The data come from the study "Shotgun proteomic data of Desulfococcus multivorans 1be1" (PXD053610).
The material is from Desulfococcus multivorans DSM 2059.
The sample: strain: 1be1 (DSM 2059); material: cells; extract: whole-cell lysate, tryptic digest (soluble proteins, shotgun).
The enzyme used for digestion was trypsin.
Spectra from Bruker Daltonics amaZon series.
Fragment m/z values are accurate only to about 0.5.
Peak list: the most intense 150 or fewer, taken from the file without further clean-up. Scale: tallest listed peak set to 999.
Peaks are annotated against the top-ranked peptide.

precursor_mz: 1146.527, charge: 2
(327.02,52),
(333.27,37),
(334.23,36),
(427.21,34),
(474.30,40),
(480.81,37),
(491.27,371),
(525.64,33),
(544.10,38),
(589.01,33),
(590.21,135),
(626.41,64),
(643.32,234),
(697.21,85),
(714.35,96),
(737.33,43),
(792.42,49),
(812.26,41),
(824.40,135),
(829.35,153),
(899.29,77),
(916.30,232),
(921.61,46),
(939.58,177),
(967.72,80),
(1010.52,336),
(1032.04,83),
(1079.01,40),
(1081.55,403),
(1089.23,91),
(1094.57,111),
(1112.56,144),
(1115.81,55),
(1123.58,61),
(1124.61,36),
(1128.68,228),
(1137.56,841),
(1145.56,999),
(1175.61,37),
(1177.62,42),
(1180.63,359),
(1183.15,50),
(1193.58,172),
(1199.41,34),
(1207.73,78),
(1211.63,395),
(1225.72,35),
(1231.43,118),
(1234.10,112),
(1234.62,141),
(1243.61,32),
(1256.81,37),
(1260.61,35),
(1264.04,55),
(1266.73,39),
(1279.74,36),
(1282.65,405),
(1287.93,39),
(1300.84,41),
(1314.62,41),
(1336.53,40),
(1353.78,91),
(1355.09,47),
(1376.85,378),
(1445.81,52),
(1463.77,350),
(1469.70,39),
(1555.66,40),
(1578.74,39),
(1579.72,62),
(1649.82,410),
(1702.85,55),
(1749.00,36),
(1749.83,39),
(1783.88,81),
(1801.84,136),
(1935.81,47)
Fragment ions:
mz,ion
333.27,y_3 +GTR
491.27,y_5 +GT
590.21,y_6 +V
737.33,y_7 +F
824.40,y_8 +S
939.58,y_9 +D
1010.52,y_10 +A
1081.55,y_11 +A
1180.63,y_12 +V
1279.74,y_13 +V
1376.85,y_14 +P
1463.77,y_15 +S
1578.74,y_16 +D
1649.82,y_17 +A
1749.00,y_18 +V
1032.04,y_20^2 +QW
1089.23,y_21^2 +N
544.10,b_4
643.32,b_5 +V
714.35,b_6 +A
829.35,b_7 +D
916.30,b_8 +S
1112.56,b_10 +PV
1211.63,b_11 +V
1282.65,b_12 +A
1353.78,b_13 +A
1555.66,b_15 +DS
1702.85,b_16 +F
1801.84,b_17 +V
474.30,y_5-NH3
921.61,y_9-H2O
1445.81,y_15-H2O
626.41,b_5-NH3
697.21,b_6-NH3
812.26,b_7-NH3
899.29,b_8-NH3
1094.57,b_10-H2O
1193.58,b_11-H2O
1783.88,b_17-H2O
1137.56,prec-H2O^2
1749.83,y_18+i
Sequences that fit:
* DNQWVADSPVVAADSFVGTGTR | 99%
PTMs: none
Chemical formula: C99H150N28O35
Theoretical neutral mass: 2291.0818 Da
Cleavages seen: 17 of 21
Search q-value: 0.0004
Protein: Uncharacterized protein (dsmv_0227, S7TNR0)
Organism: Desulfococcus multivorans
Neutral mass: 2291.039 Da